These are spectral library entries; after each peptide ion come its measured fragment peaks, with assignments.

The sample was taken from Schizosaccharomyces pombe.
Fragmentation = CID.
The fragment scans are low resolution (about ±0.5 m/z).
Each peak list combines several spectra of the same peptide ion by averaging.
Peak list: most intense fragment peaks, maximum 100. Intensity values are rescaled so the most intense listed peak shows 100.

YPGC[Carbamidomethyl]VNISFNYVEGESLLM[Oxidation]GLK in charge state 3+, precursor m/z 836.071
317.2 <6> (y3),
464.3 <13> (y4),
577.4 <18> (y5),
604.9 <3>,
631.5 <13>,
649.8 <9>,
658.5 <51> (b11^2),
679.6 <3>,
690.5 <6> (y6),
728.9 <4>,
730.8 <5>,
734.3 <7>,
749.9 <9>,
750.4 <10>,
758.4 <9>,
761.5 <5>,
765.8 <4>,
772.6 <5> (b13^2),
777.4 <17> (y7),
778.3 <8> (y7+i),
779.8 <9>,
785.3 <9>,
787.6 <5>,
790.5 <5>,
792.5 <5>,
795.7 <4>,
801.0 <18> (b14^2),
802.6 <10>,
804.5 <26> (b7),
805.5 <11> (b7+i),
809.8 <26>,
811.3 <8>,
814.9 <30>,
815.6 <7>,
818.3 <12>,
820.0 <9>,
820.6 <4>,
822.1 <10>,
823.6 <29>,
824.9 <11>,
826.8 <10>,
827.4 <5>,
863.6 <6>,
876.8 <8>,
891.7 <11>,
894.4 <4>,
900.1 <16> (b16-H2O^2 or y16-NH3^2),
901.4 <6>,
906.7 <9> (y8),
909.2 <15> (b16^2),
918.7 <7>,
928.7 <5>,
938.1 <6>,
939.0 <4>,
945.9 <9>,
947.6 <11>,
955.3 <9>,
956.5 <20> (b17-H2O^2 or y17-H2O^2),
963.5 <26> (y9),
964.6 <7> (y9+i),
967.9 <6>,
976.8 <7>,
997.7 <9>,
1001.8 <4>,
1005.0 <8>,
1013.3 <8>,
1016.6 <5>,
1020.7 <10>,
1022.0 <28> (b18^2),
1022.6 <5>,
1026.9 <7>,
1033.0 <5>,
1038.2 <16>,
1044.5 <7>,
1064.0 <5>,
1074.8 <7>,
1078.6 <4>,
1086.5 <12>,
1092.5 <20> (y10),
1093.6 <6> (y10+i),
1095.4 <27> (b19^2 or y19^2),
1105.9 <8>,
1112.3 <4>,
1124.0 <39> (b20^2 or y20^2),
1125.6 <3>,
1138.7 <7>,
1139.6 <10>,
1152.5 <6> (b10),
1161.0 <9>,
1171.3 <8>,
1180.8 <100> (b21^2),
1315.5 <12> (b11),
1324.0 <6>,
1380.3 <4>,
1389.5 <4>,
1414.6 <21> (b12),
1415.7 <9> (b12+i),
1543.5 <8> (b13),
1730.2 <11>,
1930.0 <4>
How sure: 99%

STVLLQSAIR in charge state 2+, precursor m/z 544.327
175.1 <9> (y1),
261.2 <7>,
270.2 <14> (b3-H2O),
285.0 <7>,
288.3 <25> (y2 or b3),
356.4 <4>,
359.3 <14> (y3),
360.1 <4> (y3+i),
383.2 <8> (b4-H2O),
390.1 <7>,
392.8 <30>,
394.5 <4>,
401.3 <9> (b4),
405.8 <3>,
411.4 <6>,
431.3 <4>,
434.8 <6>,
436.8 <21>,
446.3 <29> (y4),
450.4 <20> (y8^2),
451.7 <4>,
454.2 <4>,
462.5 <5>,
466.2 <5>,
473.2 <4>,
478.4 <9>,
480.3 <5>,
482.6 <8>,
490.2 <5>,
491.2 <5>,
496.3 <12> (b5-H2O),
499.7 <8>,
501.0 <4>,
504.0 <4>,
506.8 <6>,
508.5 <15>,
509.4 <8>,
512.4 <6>,
514.4 <21> (b5),
518.0 <4>,
519.8 <3>,
523.5 <6>,
525.1 <8>,
526.4 <32>,
527.0 <12>,
528.6 <9>,
529.7 <6>,
531.7 <25>,
532.7 <9>,
535.1 <100> (parent-H2O^2),
536.0 <28>,
556.4 <4> (y5-H2O),
559.3 <3>,
560.4 <5>,
569.0 <5>,
574.4 <50> (y5),
575.4 <5> (y5+i),
596.5 <16>,
602.0 <5>,
606.2 <4>,
619.9 <3>,
621.5 <4>,
624.6 <12>,
625.6 <7>,
628.7 <4>,
642.3 <9> (b6),
650.0 <5>,
652.8 <8>,
653.7 <7>,
663.0 <4>,
667.4 <3>,
673.2 <4>,
684.1 <7>,
687.4 <35> (y6),
688.4 <6> (y6+i),
692.7 <5>,
693.8 <4>,
695.5 <7>,
699.4 <25>,
700.6 <5>,
704.0 <4>,
708.4 <5>,
723.8 <3>,
725.6 <5>,
729.6 <12> (b7),
734.2 <4>,
745.3 <6>,
764.5 <4>,
782.5 <8>,
783.6 <6>,
785.9 <5>,
800.5 <50> (y7 or b8),
801.5 <4>,
818.4 <4>,
828.4 <11>,
844.3 <3>,
858.4 <3>,
868.4 <5>,
899.7 <12> (y8),
913.5 <11> (b9)
How sure: 99%

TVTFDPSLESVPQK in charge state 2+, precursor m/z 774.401
354.4 <3>,
364.2 <14>,
372.3 <59> (y3),
431.2 <6> (b4-H2O),
449.4 <3> (b4),
471.4 <9> (y4),
546.3 <9> (b5-H2O),
550.4 <4>,
557.5 <3>,
558.5 <12> (y5),
564.3 <17> (b5),
565.4 <3> (b5+i),
567.2 <2>,
595.4 <2>,
609.3 <3>,
616.4 <4>,
640.3 <3>,
643.1 <19> (b6-H2O),
645.4 <4>,
659.5 <5>,
661.2 <7> (b6),
665.4 <5>,
674.4 <49> (y12^2),
681.0 <4>,
686.4 <3>,
687.5 <11> (y6),
692.5 <5>,
709.3 <4>,
713.4 <4>,
715.0 <4>,
717.4 <3>,
720.7 <4>,
721.5 <25>,
724.6 <7>,
728.3 <9>,
729.6 <8>,
730.5 <4>,
731.4 <4>,
733.3 <6>,
735.5 <3>,
736.6 <3>,
738.4 <17>,
739.2 <17>,
742.2 <12>,
743.5 <8>,
744.7 <5>,
747.5 <9>,
748.0 <10>,
752.1 <13>,
753.4 <11>,
756.4 <28>,
790.5 <5>,
800.5 <4> (y7),
819.4 <3>,
826.1 <2>,
844.4 <3>,
861.5 <7> (b8),
863.6 <3>,
870.3 <4>,
875.4 <3>,
877.6 <4>,
880.6 <3>,
887.5 <4> (y8),
889.9 <4>,
893.4 <3>,
899.5 <21>,
901.0 <3>,
901.9 <3>,
940.4 <4>,
945.4 <4>,
958.7 <5>,
963.6 <3>,
972.7 <4>,
976.3 <9>,
983.5 <4>,
984.5 <100> (y9),
985.5 <15> (y9+i),
990.4 <6> (b9),
991.6 <8>,
1017.2 <3>,
1039.5 <3>,
1041.4 <5>,
1059.6 <3> (b10-H2O),
1077.6 <7> (b10),
1098.5 <4>,
1099.5 <39> (y10),
1100.5 <6> (y10+i),
1132.5 <4>,
1140.5 <19>,
1141.5 <5>,
1158.5 <42> (b11-H2O),
1159.5 <9> (b11-H2O+i),
1176.5 <38> (b11),
1177.5 <10> (b11+i),
1213.5 <3>,
1246.6 <13> (y11),
1247.6 <6> (y11+i),
1347.6 <21> (y12),
1348.7 <5> (y12+i),
1401.5 <5>
How sure: 99%

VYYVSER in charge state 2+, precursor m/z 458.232
136.1 <4> (imm(Y)),
175.1 <1> (y1),
235.2 <23> (a2),
254.2 <1>,
263.1 <21> (b2),
282.1 <2>,
285.2 <1>,
304.2 <1> (y2),
308.6 <3>,
327.3 <2>,
381.1 <3>,
391.2 <11> (y3),
409.0 <1>,
421.1 <1>,
422.1 <2>,
426.2 <7> (b3),
440.2 <4>,
441.2 <1>,
443.5 <1>,
448.9 <45> (parent-H2O^2),
449.9 <2>,
451.8 <2>,
490.3 <15> (y4),
497.2 <2>,
506.5 <1>,
525.2 <4> (b4),
586.2 <1>,
615.4 <4>,
616.4 <5>,
617.3 <1>,
653.3 <100> (y5),
654.4 <4> (y5+i),
760.5 <1>,
816.4 <3> (y6)
How sure: 99%

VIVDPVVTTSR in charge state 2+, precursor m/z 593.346
185.2 <7> (a2),
212.9 <14> (b2),
228.1 <3>,
262.1 <1>,
267.2 <3>,
285.1 <4>,
312.1 <5> (b3),
313.4 <1>,
355.0 <42>,
363.3 <3> (y3),
371.2 <2>,
380.2 <9> (y7^2),
427.2 <14> (b4),
428.2 <4> (b4+i),
444.2 <7>,
451.6 <1>,
464.3 <10> (y4),
465.1 <2> (y4+i),
469.5 <1>,
479.2 <2>,
487.5 <9> (y9^2),
495.3 <1>,
508.3 <2>,
511.0 <2>,
521.5 <2>,
522.6 <2>,
523.4 <1>,
524.4 <1>,
526.5 <2>,
530.3 <1>,
532.6 <3>,
535.2 <1>,
540.2 <4>,
543.9 <6>,
545.5 <2>,
546.6 <2>,
547.6 <1>,
548.3 <2>,
549.4 <1>,
550.4 <2>,
551.4 <2>,
552.7 <1>,
554.4 <3>,
555.0 <3>,
557.4 <4>,
558.3 <7>,
559.3 <1>,
560.2 <9>,
561.4 <2>,
562.1 <2>,
562.6 <9>,
563.2 <7> (y5),
564.2 <2> (y5+i),
565.4 <2>,
566.5 <3>,
567.3 <2>,
568.2 <9>,
570.7 <2>,
571.6 <2>,
574.0 <3>,
575.3 <16>,
576.4 <2>,
577.4 <3>,
580.8 <4>,
584.2 <22> (parent-H2O^2),
585.0 <2>,
607.6 <3>,
609.3 <2>,
614.7 <1>,
616.5 <3>,
660.5 <3>,
662.4 <2> (y6),
663.0 <4>,
671.9 <6>,
686.2 <7>,
690.2 <2>,
697.8 <3>,
707.8 <4>,
708.6 <6>,
717.5 <1>,
722.6 <8> (b7),
723.5 <2> (b7+i),
731.4 <5>,
746.5 <5>,
759.5 <41> (y7),
760.5 <10> (y7+i),
776.7 <3>,
782.2 <13>,
804.3 <5>,
808.4 <7>,
811.3 <4>,
823.6 <3> (b8),
824.6 <1> (b8+i),
838.1 <3>,
858.4 <3>,
874.4 <33> (y8),
875.6 <11> (y8+i),
924.7 <1>,
973.5 <100> (y9),
974.6 <29> (y9+i)
How sure: 99%

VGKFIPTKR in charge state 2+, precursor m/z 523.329
212.1 <2>,
229.2 <10>,
257.2 <11> (a3),
263.2 <2>,
275.2 <14>,
283.2 <1>,
285.1 <19> (b3),
303.2 <11> (y2),
404.3 <2>,
414.2 <2> (b4-H2O),
432.2 <23> (b4),
433.2 <1> (b4+i),
434.6 <1>,
437.4 <1>,
445.9 <4>,
457.9 <1>,
461.2 <1>,
464.2 <2>,
466.7 <2>,
468.4 <1>,
483.2 <2>,
487.3 <1>,
500.4 <5>,
501.4 <34> (y4),
502.1 <2>,
505.1 <15>,
505.9 <1>,
507.2 <2>,
508.9 <1>,
511.7 <2>,
514.0 <5>,
514.7 <3>,
545.2 <8> (b5),
546.4 <1>,
550.3 <2>,
614.4 <25> (y5),
615.4 <3> (y5+i),
678.1 <2>,
690.4 <3>,
692.0 <1>,
725.4 <3> (b7-H2O),
743.4 <100> (b7),
744.5 <12> (b7+i),
764.6 <3>,
890.6 <4>
How sure: 99%